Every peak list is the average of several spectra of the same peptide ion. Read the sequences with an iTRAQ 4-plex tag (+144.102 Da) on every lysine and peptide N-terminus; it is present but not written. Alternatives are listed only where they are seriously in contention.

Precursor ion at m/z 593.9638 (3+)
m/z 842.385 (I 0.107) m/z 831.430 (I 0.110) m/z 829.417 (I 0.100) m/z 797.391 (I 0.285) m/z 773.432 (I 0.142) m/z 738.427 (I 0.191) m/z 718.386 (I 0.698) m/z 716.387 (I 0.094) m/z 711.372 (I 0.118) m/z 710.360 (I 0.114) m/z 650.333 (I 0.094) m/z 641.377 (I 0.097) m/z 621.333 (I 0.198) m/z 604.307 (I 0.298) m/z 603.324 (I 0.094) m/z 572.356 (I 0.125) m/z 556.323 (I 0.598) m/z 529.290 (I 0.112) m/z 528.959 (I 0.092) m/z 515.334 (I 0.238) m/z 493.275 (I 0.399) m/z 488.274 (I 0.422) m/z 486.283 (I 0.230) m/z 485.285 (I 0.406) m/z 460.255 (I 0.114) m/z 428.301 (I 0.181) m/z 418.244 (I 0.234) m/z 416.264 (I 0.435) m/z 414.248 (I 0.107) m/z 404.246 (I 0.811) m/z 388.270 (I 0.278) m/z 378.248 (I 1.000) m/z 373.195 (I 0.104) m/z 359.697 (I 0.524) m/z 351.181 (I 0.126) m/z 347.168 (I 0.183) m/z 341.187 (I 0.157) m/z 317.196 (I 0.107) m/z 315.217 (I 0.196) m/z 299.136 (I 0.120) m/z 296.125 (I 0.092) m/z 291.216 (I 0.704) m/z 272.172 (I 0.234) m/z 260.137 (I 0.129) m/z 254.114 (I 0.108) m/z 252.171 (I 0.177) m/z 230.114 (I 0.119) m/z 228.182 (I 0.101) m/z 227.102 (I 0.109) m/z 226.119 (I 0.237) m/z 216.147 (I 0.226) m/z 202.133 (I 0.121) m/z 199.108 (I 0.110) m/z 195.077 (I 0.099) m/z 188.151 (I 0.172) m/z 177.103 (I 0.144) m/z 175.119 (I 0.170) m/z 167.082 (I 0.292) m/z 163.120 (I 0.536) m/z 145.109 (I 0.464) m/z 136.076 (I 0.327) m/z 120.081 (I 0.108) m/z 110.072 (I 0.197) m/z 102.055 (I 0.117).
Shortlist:
- APTAALS(ph)PEPQDSK (confidence 99%)
Modified residues: phosphorylation on S7
Bond coverage: 9 of 13
Explained peaks: 378.248 = y_2 | 291.216 = y_1 | 718.386 = y_5 | 556.323 = b_5 | 359.697 = y_5(2+) | 145.109 = whole tag | 485.285 = b_4 | 493.275 = y_3 | 604.307 = y_4-NH3 | 486.283 = b_4 isotope | 216.147 = b_1 | 621.333 = y_4 | 738.427 = b_7-H3PO4 | 188.151 = a_1 | 341.187 = int PTAA | 351.181 = y_5-NH3(2+) | 102.055 = imm E | 414.248 = b_3 | 829.417 = y_6-H2O | 603.324 = y_4-H2O

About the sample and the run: The specimen is from Mus musculus. Fragmentation method: HCD.